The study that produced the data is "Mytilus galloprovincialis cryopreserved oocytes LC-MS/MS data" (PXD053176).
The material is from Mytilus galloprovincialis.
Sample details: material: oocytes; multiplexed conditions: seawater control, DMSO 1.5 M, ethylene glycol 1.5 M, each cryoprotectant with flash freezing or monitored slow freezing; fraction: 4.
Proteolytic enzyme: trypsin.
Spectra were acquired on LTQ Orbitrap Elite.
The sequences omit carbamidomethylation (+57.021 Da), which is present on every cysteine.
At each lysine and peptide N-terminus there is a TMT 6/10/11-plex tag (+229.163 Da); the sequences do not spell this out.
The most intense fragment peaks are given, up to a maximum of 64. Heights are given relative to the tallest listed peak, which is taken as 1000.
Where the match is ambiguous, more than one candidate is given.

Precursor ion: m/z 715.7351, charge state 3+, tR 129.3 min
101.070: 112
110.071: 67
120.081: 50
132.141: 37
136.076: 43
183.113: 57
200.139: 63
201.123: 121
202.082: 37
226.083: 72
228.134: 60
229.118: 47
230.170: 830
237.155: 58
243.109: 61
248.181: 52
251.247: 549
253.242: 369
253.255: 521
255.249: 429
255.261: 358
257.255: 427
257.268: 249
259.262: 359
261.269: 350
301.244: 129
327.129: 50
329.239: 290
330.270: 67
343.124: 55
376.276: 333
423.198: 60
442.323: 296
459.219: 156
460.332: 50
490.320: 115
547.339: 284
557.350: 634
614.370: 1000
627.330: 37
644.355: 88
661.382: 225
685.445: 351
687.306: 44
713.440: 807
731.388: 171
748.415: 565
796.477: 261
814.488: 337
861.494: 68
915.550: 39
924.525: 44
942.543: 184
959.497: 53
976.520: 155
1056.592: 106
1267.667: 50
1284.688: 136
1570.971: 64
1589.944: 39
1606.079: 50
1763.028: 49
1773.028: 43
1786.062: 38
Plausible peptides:
* VLN[+0.9840]GVTQNLDISNGNK - 99%
Modifications: deamidation on N3
Formula: C86[13C]8H159N23[15N]2O31
Calculated monoisotopic mass: 2144.1843 Da
Precursor error: -0.4 ppm
Share of listed intensity explained: 61%
Bonds covered: 15 of 15
Species: Mytilus galloprovincialis
Observed mass: 2144.183 Da
Marked peaks: 101.070: immonium Q, 183.113: internal VT-H2O, 200.139: internal NL-CO, 201.123: internal VT, 202.082: internal SN, 228.134: internal NL, 229.118: internal LN[+0.9840], 230.170: tag ion, 243.109: internal QN, 301.244: a1, 329.239: b1, 376.276: y1, 442.323: b2, 490.320: y2, 547.339: y3, 557.350: b3, 614.370: b4, 644.355: y4-NH3, 661.382: y4, 685.445: a5, 713.440: b5, 731.388: y5-NH3, 748.415: y5, 796.477: b6-H2O, 814.488: b6, 861.494: y6, 942.543: b7, 959.497: y7-NH3, 976.520: y7, 1056.592: b8, 1267.667: b10-NH3